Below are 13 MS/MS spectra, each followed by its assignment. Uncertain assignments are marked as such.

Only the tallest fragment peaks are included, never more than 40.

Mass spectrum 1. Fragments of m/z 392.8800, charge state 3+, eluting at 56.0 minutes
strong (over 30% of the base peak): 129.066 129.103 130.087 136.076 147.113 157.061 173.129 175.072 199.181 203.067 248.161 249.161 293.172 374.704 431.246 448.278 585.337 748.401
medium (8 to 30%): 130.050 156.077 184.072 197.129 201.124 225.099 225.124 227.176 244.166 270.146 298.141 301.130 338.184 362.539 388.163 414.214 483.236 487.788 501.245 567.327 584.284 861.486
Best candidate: N[Deamidated]SLIYHSITK
P(correct): 98%
Other possibilities: n/a
Monoisotopic mass: 1175.6186 Da
Bond coverage: 7 of 9
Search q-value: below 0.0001
Measured neutral mass: 1175.618 Da
Peak assignments:
- y(6), 748.401
- internal SL-CO, 173.129
- y(5), 585.337
- y(6)²⁺, 374.704
- a(2), 175.072
- internal LI-CO, 199.181
- y(4), 448.278
- imm. Y, 136.076
- y(7)²⁺, 431.246
- y(1), 147.113
- y(1)-H2O, 129.103
- y(5)²⁺, 293.172
- y(2), 248.161
- y(1)-NH3, 130.087
- b(2), 203.067
- internal SL, 201.124
- y(7), 861.486
- internal YH, 301.130
- y(5)-H2O, 567.327
- internal HS, 225.099
- internal IYH, 414.214
- internal YHS, 388.163
- internal LI, 227.176
- internal IYHS, 501.245
- y(8)²⁺, 487.788
- b(3)-H2O, 298.141
- internal HSI, 338.184

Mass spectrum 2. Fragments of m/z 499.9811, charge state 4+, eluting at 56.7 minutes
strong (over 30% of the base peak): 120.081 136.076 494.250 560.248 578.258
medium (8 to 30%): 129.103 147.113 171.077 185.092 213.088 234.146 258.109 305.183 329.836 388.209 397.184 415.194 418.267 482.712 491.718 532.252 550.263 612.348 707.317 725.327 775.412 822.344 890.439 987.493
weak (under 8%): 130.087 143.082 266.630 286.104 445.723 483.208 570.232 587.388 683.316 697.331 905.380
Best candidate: EREYFD[Dehydrated]TSPDYGHLASK
P(correct): 45%
Other possibilities: EREYFDT[Dehydrated]SPDYGHLASK (prob. 40%)
The doubt is over which residue is modified.
Measured neutral mass: 1995.895 Da
Peak assignments (top candidate):
- imm. F, 120.081
- y(9)²⁺, 494.250
- imm. Y, 136.076
- b(4), 578.258
- b(4)-H2O, 560.248
- y(8), 890.439
- y(7), 775.412
- b(6), 822.344
- internal PD, 213.088
- y(6), 612.348
- y(2), 234.146
- y(1)-H2O, 129.103
- y(3), 305.183
- b(5)-H2O, 707.317
- y(9), 987.493
- b(3), 415.194
- b(3)-H2O, 397.184
- y(4), 418.267
- y(9)³⁺, 329.836
- y(1), 147.113
- b(5), 725.327
- a(4), 550.263
- y(7)²⁺, 388.209
- internal SP, 185.092
- y(1)-NH3, 130.087
- internal PDYGH, 570.232
- y(8)²⁺, 445.723
- b(7)-H2O, 905.380
- internal D[Dehydrated]TS, 286.104
- internal PDYGHL, 683.316
- a(5), 697.331

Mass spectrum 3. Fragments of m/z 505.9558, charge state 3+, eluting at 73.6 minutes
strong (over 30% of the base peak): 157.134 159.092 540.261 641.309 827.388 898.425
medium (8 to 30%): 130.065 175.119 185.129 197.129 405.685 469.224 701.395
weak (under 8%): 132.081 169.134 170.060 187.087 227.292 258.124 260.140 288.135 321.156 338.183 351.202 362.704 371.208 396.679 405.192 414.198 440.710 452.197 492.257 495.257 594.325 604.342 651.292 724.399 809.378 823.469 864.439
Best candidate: PLRLEDVVVGQYK
P(correct): 60%
Other possibilities: n/a
Measured neutral mass: 1514.846 Da
Peak assignments:
- y(12)-NH3²⁺, 701.395
- b(3)-H2O²⁺, 175.119
- b(6), 724.399
- b(6)²⁺, 362.704
- b(7), 823.469
- y(5), 594.325
- y(4), 495.257

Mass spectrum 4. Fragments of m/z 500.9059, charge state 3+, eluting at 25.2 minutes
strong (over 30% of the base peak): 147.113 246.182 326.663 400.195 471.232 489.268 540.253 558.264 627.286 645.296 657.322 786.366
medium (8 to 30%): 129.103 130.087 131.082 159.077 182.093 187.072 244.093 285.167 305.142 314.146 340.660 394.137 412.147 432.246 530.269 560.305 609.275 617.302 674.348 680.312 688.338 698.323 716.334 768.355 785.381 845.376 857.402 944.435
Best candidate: unknown
Measured neutral mass: 1499.696 Da

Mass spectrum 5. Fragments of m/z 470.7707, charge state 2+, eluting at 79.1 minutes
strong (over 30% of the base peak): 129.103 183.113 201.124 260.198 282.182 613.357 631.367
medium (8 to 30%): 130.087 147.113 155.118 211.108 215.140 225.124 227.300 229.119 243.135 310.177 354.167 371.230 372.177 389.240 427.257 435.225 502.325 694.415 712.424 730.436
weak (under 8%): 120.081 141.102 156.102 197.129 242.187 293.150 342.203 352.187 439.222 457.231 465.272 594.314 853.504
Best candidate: D[Dehydrated]IVELELK
P(correct): 85%
Other possibilities: n/a
Monoisotopic mass: 939.5277 Da
Bond coverage: 6 of 7
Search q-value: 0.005
Measured neutral mass: 939.527 Da
Peak assignments:
- internal VE-CO, 201.124
- a(2), 183.113
- y(5), 631.367
- a(3), 282.182
- y(1)-H2O, 129.103
- y(2), 260.198
- y(5)-H2O, 613.357
- internal VE, 229.119
- b(2), 211.108
- y(1), 147.113
- y(4), 502.325
- y(3)-H2O, 371.230
- internal EL, 243.135
- internal ELE, 372.177
- y(1)-NH3, 130.087
- b(3), 310.177
- internal ELE-H2O, 354.167
- y(6)-H2O, 712.424
- internal EL-H2O, 225.124
- internal EL-CO, 215.140
- y(3), 389.240
- y(6), 730.436
- y(2)-H2O, 242.187
- internal IVE, 342.203
- b(4), 439.222

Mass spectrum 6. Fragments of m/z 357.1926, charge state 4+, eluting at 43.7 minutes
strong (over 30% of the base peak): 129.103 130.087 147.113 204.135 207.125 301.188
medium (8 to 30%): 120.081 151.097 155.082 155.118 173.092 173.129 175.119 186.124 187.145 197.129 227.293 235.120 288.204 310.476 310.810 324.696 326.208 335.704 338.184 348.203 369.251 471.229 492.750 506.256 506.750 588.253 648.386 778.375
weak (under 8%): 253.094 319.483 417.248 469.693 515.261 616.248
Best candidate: TVT[Dehydrated]IEDHPHLPGK
P(correct): 30%
Other possibilities: T[Dehydrated]VTIEDHPHLPGK (prob. 30%); TVTIED[Dehydrated]HPHLPGK (prob. 15%); TVTIE[Dehydrated]DHPHLPGK (prob. 15%)
The doubt is over which residue is modified.
Measured neutral mass: 1424.741 Da
Peak assignments (top candidate):
- y(3), 301.188
- y(2), 204.135
- y(1)-H2O, 129.103
- y(1), 147.113
- internal HP-CO, 207.125
- y(1)-NH3, 130.087
- internal HP, 235.120
- y(3)²⁺, 151.097
- a(2), 173.129
- internal T[Dehydrated]I, 197.129
- y(6), 648.386
- b(7), 778.375
- y(2)-H2O, 186.124
- y(9)-H2O²⁺, 506.256
- internal PG, 155.082
- y(6)²⁺, 324.696
- b(9)²⁺, 506.750
- internal PHL, 348.203
- y(9)²⁺, 515.261
- internal DH, 253.094

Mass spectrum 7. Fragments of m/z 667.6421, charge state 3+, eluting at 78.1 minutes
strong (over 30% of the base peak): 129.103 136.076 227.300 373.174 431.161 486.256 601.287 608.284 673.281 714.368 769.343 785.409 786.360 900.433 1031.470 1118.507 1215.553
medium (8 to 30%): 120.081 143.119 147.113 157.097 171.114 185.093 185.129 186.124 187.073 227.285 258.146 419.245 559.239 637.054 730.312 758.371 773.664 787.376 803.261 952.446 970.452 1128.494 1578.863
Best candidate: GKEEDNLPSMDALDIN[Ammonia-loss]EK
P(correct): 75%
Other possibilities: n/a
Measured neutral mass: 1999.904 Da
Peak assignments:
- y(5), 601.287
- y(8), 900.433
- y(6), 714.368
- b(7), 786.360
- y(4), 486.256
- y(7), 785.409
- y(9), 1031.470
- y(11), 1215.553
- y(1)-H2O, 129.103
- b(6), 673.281
- y(10), 1118.507
- b(7)-NH3, 769.343
- internal PSMD, 431.161
- y(3), 373.174
- y(11)²⁺, 608.284
- internal PS, 185.093
- b(2), 186.124
- b(9)-H2O, 952.446
- y(1), 147.113
- b(5), 559.239
- internal PS-CO, 157.097
- b(9), 970.452
- a(7), 758.371
- internal AL, 185.129
- internal DA, 187.073
- y(2)-H2O, 258.146

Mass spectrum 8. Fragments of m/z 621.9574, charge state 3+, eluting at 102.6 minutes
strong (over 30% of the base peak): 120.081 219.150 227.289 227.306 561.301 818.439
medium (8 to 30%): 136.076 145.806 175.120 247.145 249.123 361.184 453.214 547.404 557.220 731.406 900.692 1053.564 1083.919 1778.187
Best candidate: FVEFYGN[Deamidated]GMSGLSLADR
P(correct): 90%
Other possibilities: n/a
Monoisotopic mass: 1862.8509 Da
Bond coverage: 6 of 16
Measured neutral mass: 1862.850 Da
Peak assignments:
- y(5), 561.301
- imm. F, 120.081
- a(2), 219.150
- y(8), 818.439
- b(2), 247.145
- y(1), 175.120
- y(7), 731.406
- imm. Y, 136.076
- y(3), 361.184

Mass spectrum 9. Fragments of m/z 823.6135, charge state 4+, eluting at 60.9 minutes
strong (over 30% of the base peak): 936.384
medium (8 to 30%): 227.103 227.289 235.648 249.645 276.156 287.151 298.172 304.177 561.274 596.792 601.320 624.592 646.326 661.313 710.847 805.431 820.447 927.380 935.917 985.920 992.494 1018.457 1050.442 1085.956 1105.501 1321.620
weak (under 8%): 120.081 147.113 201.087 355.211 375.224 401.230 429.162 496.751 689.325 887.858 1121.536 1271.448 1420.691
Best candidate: FRPPPPQGDEAEVPESDMGQSSSNEPEVEK and a sodium ion in place of a proton (+21.982 Da), position not fixed by the fragments
P(correct): 90%
Other possibilities: n/a
Organism: Arabidopsis thaliana
Measured neutral mass: 3290.425 Da
Peak assignments:
- y(17)²⁺, 936.384
- b(2), 304.177
- b(2)-NH3, 287.151
- b(12)²⁺, 661.313
- y(5), 601.320
- b(11)²⁺, 596.792
- b(10)²⁺, 561.274
- b(12), 1321.620
- b(5)²⁺, 298.172
- y(18)²⁺, 985.920
- internal EP, 227.103
- b(13)²⁺, 710.847
- b(7), 820.447
- b(17)²⁺, 935.917
- b(4)²⁺, 249.645
- y(10), 1105.501
- y(20)²⁺, 1085.956
- y(17)-H2O²⁺, 927.380
- y(19)²⁺, 1050.442
- y(2), 276.156
- b(9), 992.494
- imm. F, 120.081
- b(13), 1420.691
- b(9)²⁺, 496.751
- y(16)²⁺, 887.858
- internal EA, 201.087
- y(1), 147.113
- b(3), 401.230
- b(10), 1121.536
- y(3), 375.224

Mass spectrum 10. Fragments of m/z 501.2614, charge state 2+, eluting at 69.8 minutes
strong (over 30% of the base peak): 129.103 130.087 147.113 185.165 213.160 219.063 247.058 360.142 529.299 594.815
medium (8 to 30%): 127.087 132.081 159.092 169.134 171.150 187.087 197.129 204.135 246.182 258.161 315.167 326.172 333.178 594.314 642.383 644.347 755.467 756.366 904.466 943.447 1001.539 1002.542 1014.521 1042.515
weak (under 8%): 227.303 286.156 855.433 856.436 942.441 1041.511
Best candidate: PC[Methylthio]IIPVEGK
P(correct): 99%
Other possibilities: n/a
Monoisotopic mass: 1000.5086 Da
Bond coverage: 7 of 8
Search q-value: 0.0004
Measured neutral mass: 1000.508 Da
Peak assignments:
- y(5), 529.299
- b(2), 247.058
- y(1), 147.113
- y(1)-H2O, 129.103
- b(3), 360.142
- a(2), 219.063
- y(1)-NH3, 130.087
- y(8), 904.466
- y(6), 642.383
- y(3)-H2O, 315.167
- internal PVE, 326.172
- y(3), 333.178
- y(2), 204.135
- y(7), 755.467
- internal PV, 197.129
- internal PV-CO, 169.134

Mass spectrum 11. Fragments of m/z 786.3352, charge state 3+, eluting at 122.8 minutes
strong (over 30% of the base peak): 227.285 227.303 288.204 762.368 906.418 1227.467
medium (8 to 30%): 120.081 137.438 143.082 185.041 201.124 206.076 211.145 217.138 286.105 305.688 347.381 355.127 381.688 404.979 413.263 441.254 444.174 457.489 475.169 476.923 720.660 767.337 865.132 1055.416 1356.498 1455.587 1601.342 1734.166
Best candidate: DSTSAPLMVVEN[Deamidated]GC[Methylthio]GSPC[Methylthio]IDLR
P(correct): 85%
Other possibilities: n/a
Monoisotopic mass: 2355.9877 Da
Bond coverage: 7 of 21
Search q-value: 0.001
Measured neutral mass: 2355.984 Da
Peak assignments:
- y(6), 762.368
- y(2), 288.204
- y(11), 1227.467
- y(8), 906.418
- y(12), 1356.498
- y(6)²⁺, 381.688
- internal PLMV, 441.254
- y(9), 1055.416
- internal PL, 211.145
- internal PC[Methylthio]ID, 475.169
- b(3)-H2O, 286.105
- y(13), 1455.587
- b(5)-H2O, 444.174

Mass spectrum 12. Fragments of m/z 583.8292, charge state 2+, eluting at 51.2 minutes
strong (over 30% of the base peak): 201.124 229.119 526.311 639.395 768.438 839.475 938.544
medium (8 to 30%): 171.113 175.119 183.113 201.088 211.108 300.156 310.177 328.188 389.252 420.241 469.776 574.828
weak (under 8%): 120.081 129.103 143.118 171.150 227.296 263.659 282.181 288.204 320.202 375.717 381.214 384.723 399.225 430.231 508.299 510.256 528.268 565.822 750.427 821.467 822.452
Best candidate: EVVAEIHTLR
P(correct): 99%
Other possibilities: n/a
Monoisotopic mass: 1165.6455 Da
Bond coverage: 8 of 9
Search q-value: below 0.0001
Measured neutral mass: 1165.644 Da
Peptide ends: one end was not made by the enzyme
Peak assignments:
- y(7), 839.475
- a(2), 201.124
- y(8), 938.544
- b(2), 229.119
- y(6), 768.438
- y(4), 526.311
- y(5), 639.395
- y(8)²⁺, 469.776
- y(7)²⁺, 420.241
- b(3)-H2O, 310.177
- y(3), 389.252
- y(1), 175.119
- b(2)-H2O, 211.108
- b(3), 328.188
- prec-H2O²⁺, 574.828
- internal VAE, 300.156
- internal VA, 171.113
- internal AE, 201.088
- b(4)-H2O, 381.214
- y(5)²⁺, 320.202
- y(6)-H2O²⁺, 375.717
- y(6)²⁺, 384.723
- y(2), 288.204
- internal VA-CO, 143.118
- y(7)-H2O, 821.467
- b(5), 528.268
- y(6)-H2O, 750.427
- b(4), 399.225
- y(7)-NH3, 822.452
- y(4)-H2O, 508.299
- b(5)-H2O, 510.256

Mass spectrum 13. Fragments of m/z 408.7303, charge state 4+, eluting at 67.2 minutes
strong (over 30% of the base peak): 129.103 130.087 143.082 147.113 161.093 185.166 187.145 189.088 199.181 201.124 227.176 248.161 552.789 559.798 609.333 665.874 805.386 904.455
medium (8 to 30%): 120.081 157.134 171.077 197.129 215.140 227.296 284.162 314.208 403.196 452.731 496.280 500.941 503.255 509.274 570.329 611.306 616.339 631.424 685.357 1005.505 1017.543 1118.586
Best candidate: IVIC[Trioxidation]DRGVTPRVQK
P(correct): 15%
Other possibilities: EKKAAAAAAATSSVEVK (prob. 10%)
More than one peptide fits the precursor and some of the fragments.
Measured neutral mass: 1630.892 Da
Peak assignments (top candidate):
- y(1), 147.113
- y(1)-H2O, 129.103
- a(2), 185.166
- y(1)-NH3, 130.087
- b(7), 805.386
- b(8), 904.455
- b(9)²⁺, 503.255
- b(8)²⁺, 452.731
- b(7)²⁺, 403.196
- b(9), 1005.505

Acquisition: The biological material was derived from Arabidopsis thaliana. Sample conditions: strain: Col-0; material: seedlings, 7-day-old; extract: streptavidin pull-down of biotinylated proteins, on-bead trypsin digest. The protease used was trypsin. The measurements used Orbitrap Exploris 480 as the mass spectrometer and HCD for fragmentation.